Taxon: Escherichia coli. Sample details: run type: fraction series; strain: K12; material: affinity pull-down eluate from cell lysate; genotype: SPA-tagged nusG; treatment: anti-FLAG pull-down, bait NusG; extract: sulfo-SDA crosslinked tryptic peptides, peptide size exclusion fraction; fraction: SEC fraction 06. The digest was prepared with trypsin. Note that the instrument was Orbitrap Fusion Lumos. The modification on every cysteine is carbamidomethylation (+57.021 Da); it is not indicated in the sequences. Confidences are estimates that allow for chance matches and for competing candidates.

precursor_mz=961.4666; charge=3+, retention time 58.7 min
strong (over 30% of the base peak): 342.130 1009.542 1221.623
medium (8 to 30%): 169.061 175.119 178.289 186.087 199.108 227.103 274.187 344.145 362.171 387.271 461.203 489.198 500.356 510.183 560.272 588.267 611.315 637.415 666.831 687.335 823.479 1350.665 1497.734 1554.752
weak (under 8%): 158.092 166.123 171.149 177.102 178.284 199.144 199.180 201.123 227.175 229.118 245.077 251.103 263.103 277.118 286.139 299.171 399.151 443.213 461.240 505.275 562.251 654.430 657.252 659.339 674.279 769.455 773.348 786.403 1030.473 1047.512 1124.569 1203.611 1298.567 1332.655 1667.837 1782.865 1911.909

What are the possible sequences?
ANPEDFVVVEDLGFEPDGEGEHILVR
Confidence: 99%

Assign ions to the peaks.
175.119: y1
274.187: y2
387.271: y3
500.356: y4
637.415: y5
823.479: y7
1009.542: y9
505.275: y9++
1124.569: y10
1221.623: y11
611.315: y11++
1350.665: y12
1497.734: y13
1554.752: y14
1667.837: y15
1782.865: y16
1911.909: y17
186.087: b2
674.279: b6
773.348: b7
1203.611: y11-H2O
1332.655: y12-H2O
666.831: y12-H2O++
169.061: b2-NH3
510.183: b5-NH3
657.252: b6-NH3
158.092: a2
171.149: internal-VV-CO
199.108: internal-PE-CO
199.144: internal-VV
199.180: internal-IL-CO
201.123: internal-VE-CO
227.103: internal-PE
227.175: internal-IL
229.118: internal-VE
245.077: internal-ED
263.103: internal-DF
277.118: internal-FE
286.139: internal-DLG
342.130: internal-PED
344.145: internal-VED
362.171: internal-DFV
399.151: internal-EPDG
443.213: internal-VVED
461.240: internal-DFVV
489.198: internal-PEDF
588.267: internal-PEDFV
687.335: internal-PEDFVV

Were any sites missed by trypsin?
There are none.

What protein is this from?
tRNA pseudouridine synthase D (truD, Q8X7Y6), residues 22 to 47.

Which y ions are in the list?
y1, y2, y3, y4, y5, y7, y9, y10, y11, y12, y13, y14, y15, y16 and y17.

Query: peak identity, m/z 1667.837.
m/z 1667.837 is assigned as y15, that is, the last 15 residues (LGFEPDGEGEHILVR), charge 1+.